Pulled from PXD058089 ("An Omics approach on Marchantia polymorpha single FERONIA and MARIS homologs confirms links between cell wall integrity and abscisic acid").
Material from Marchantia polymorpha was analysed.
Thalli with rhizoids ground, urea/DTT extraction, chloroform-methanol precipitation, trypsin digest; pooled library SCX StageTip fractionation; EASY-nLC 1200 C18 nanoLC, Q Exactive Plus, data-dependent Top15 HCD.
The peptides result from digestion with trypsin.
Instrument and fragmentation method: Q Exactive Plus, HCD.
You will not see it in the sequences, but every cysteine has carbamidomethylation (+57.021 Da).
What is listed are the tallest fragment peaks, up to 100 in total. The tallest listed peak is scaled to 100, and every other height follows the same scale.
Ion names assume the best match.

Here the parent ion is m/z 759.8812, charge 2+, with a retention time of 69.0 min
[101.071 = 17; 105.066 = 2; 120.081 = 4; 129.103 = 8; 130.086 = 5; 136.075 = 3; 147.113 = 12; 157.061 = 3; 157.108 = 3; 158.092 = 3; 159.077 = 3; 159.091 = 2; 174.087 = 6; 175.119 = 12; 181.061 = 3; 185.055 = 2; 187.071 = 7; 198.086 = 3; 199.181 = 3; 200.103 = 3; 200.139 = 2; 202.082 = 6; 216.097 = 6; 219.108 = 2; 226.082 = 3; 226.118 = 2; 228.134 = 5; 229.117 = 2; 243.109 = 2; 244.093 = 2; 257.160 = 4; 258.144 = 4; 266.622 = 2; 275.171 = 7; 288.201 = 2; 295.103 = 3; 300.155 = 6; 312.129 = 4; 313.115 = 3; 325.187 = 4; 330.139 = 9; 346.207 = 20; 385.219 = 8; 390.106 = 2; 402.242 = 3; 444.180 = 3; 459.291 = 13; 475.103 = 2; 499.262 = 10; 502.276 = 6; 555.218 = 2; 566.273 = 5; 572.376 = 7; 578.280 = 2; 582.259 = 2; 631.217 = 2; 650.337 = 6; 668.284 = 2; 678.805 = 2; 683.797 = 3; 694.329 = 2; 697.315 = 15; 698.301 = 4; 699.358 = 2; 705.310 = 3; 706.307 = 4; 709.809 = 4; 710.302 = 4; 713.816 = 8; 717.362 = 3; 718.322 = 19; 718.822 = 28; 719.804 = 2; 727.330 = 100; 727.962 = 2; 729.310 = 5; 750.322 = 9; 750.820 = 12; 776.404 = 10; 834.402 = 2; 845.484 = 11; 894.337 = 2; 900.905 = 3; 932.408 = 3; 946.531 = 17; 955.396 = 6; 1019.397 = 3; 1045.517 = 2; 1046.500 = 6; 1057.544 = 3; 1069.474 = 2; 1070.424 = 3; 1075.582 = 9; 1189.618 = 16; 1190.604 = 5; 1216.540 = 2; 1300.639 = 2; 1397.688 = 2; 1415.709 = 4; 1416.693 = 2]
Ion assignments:
imm Q	101.071
y1-H2O	129.103
y1-NH3	130.086
y1	147.113
imm W	159.091
a2	174.087
b2-NH3	185.055
b2	202.082
y2-H2O	257.160
y2-NH3	258.144
y2	275.171
b3-H2O	312.129
b3-NH3	313.115
b3	330.139
y3	346.207
b4	444.180
y4	459.291
b5-H2O	555.218
y5	572.376
y11-H2O++	650.337
y7	845.484
y8	946.531
y9	1075.582
y10	1189.618
y11-NH3	1300.639
Proposed sequence: NSQNETSWLLAQK
Estimated confidence: 99%
Mods: none; Molecular formula: C65H103N19O23; Precursor mass error: +0.3 ppm; Matched intensity: 31%; Bonds covered: 10 of 12; Taxon: Marchantia polymorpha; Measured neutral mass: 1517.748 Da; Residues whose order the peaks leave open: N1-S2, S7-W8